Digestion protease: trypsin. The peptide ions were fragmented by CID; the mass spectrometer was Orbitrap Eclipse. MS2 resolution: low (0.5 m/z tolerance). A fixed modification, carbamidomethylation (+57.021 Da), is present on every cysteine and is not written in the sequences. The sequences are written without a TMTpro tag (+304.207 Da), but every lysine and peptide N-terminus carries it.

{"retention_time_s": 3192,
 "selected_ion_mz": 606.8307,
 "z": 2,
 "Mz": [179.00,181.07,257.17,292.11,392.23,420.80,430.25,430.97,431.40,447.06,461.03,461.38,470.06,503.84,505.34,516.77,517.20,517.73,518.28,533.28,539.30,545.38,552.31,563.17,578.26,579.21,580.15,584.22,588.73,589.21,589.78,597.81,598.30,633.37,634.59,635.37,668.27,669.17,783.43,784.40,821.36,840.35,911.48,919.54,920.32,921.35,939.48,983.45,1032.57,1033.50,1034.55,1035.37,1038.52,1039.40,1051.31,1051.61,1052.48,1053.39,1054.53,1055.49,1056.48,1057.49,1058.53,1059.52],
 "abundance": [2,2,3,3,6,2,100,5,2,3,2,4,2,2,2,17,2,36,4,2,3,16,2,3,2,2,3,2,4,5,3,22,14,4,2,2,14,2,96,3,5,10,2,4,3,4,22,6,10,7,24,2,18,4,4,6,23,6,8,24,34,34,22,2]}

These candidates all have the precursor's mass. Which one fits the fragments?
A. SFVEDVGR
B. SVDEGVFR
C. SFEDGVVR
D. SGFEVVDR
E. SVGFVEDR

C: SFEDGVVR. b and y ion matches: 4 for A, 4 for B, 10 for C, 3 for D and 4 for E.

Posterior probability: 0.99
Marked peaks:
- y2-NH3, 257.17
- b1, 392.23
- y4, 430.25
- b2, 539.30
- y5, 545.38
- p-H2O^2, 597.81
- b3, 668.27
- b3+i, 669.17
- b4, 783.43
- b4+i, 784.40
- y7, 821.36
- b5, 840.35
- a6, 911.48
- b6-H2O, 921.35
- b6, 939.48
- b7, 1038.52
- b7+i, 1039.40